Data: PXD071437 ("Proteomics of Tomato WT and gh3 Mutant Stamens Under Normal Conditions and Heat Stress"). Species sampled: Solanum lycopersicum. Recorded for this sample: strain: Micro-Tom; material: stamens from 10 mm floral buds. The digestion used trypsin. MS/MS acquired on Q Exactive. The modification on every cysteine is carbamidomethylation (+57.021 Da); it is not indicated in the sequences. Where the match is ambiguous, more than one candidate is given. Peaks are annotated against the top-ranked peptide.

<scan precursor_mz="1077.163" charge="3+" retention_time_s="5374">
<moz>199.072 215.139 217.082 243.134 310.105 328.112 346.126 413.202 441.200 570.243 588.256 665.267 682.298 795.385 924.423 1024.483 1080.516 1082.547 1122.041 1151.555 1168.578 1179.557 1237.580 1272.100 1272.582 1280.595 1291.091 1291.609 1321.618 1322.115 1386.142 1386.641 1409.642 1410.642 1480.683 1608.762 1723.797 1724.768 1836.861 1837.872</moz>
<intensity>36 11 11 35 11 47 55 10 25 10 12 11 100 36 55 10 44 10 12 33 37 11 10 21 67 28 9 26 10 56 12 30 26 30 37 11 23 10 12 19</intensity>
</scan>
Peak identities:
| m/z | ion |
|---|---|
| 682.30 | y5 |
| 795.39 | y6 +L |
| 924.42 | y7 +E |
| 1080.52 | y9 +GV |
| 1151.56 | y10 +A |
| 1280.60 | y11 +E |
| 1409.64 | y12 +E |
| 1480.68 | y13 +A |
| 1608.76 | y14 +K |
| 1723.80 | y15 +D |
| 1836.86 | y16 +L |
| 1272.10 | y22^2+ |
| 1321.62 | y23^2+ +V |
| 1386.14 | y24^2+ +E |
| 217.08 | b2 +ES |
| 346.13 | b3 +E |
| 588.26 | b5 +IE |
| 665.27 | y5-NH3 |
| 199.07 | b2-H2O |
| 328.11 | b3-H2O |
| 441.20 | b4-H2O |
| 570.24 | b5-H2O |
| 215.14 | internal EI-CO |
| 243.13 | internal EI |
| 1386.64 | y24^2+ iso1 |
| 1410.64 | y12 iso1 |
| 1837.87 | y16 iso1 |
Candidate sequences:
1. ESEIEVADDEYILDKAEEAGVELPYSCR	0.99
PTMs: only the fixed ones
Formula: C138H213N33O54S
Explained intensity: 74%
Cleavages seen: 16 of 27
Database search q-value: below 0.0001
Observed mass: 3228.467 Da